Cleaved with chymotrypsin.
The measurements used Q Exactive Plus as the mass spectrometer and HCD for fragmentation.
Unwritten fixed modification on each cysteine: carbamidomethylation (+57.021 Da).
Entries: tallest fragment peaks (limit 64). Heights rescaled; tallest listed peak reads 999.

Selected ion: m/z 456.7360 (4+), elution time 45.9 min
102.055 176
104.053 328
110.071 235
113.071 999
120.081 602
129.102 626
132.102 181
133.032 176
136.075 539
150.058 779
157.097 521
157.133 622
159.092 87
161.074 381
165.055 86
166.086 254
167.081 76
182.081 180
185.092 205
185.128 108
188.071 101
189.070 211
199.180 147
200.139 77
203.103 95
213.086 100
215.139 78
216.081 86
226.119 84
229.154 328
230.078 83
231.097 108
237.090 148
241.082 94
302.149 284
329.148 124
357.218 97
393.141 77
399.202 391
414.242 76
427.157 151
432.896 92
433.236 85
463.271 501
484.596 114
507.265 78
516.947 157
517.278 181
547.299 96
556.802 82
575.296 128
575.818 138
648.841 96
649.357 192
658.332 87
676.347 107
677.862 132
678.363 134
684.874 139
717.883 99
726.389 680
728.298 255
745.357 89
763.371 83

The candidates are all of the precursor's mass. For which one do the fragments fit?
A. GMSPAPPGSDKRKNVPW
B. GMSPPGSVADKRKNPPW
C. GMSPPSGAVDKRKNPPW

Pick B, GMSPPGSVADKRKNPPW.

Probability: 99%
Fragment assignments: Imm-M = 104.053, Imm-W = 159.092, a2 = 161.074, b2 = 189.070, y2 = 302.149, y3 = 399.202, y11^3 = 433.236, y7^2 = 463.271, y13^3 = 484.596, y14^3 = 516.947, y14^3 iso1 = 517.278, y9-H2O^2 = 547.299, y11^2 = 649.357, y12^2 = 677.862, y12^2 iso1 = 678.363, y13-NH3^2 = 717.883, y13^2 = 726.389